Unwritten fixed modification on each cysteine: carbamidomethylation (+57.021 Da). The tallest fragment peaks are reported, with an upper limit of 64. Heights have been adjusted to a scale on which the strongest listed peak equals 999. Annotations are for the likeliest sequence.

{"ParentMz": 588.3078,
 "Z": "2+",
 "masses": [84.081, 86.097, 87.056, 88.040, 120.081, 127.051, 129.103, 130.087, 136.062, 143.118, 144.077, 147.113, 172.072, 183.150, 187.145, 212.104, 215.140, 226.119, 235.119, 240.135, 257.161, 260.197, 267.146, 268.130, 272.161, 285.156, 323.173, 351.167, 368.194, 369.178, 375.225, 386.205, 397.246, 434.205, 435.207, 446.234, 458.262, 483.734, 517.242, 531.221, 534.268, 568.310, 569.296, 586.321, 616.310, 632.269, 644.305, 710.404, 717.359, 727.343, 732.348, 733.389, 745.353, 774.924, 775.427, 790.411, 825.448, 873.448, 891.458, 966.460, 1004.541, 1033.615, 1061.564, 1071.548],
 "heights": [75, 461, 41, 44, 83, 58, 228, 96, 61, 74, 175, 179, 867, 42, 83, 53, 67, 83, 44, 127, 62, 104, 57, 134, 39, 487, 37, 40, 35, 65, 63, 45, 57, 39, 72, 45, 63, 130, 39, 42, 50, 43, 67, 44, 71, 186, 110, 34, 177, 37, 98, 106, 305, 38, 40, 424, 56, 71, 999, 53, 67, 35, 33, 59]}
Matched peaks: none made
Interpretation: none found
Measured neutral mass: 1174.601 Da

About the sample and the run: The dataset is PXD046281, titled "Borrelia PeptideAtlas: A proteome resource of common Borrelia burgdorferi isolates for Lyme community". The material is from Borreliella burgdorferi.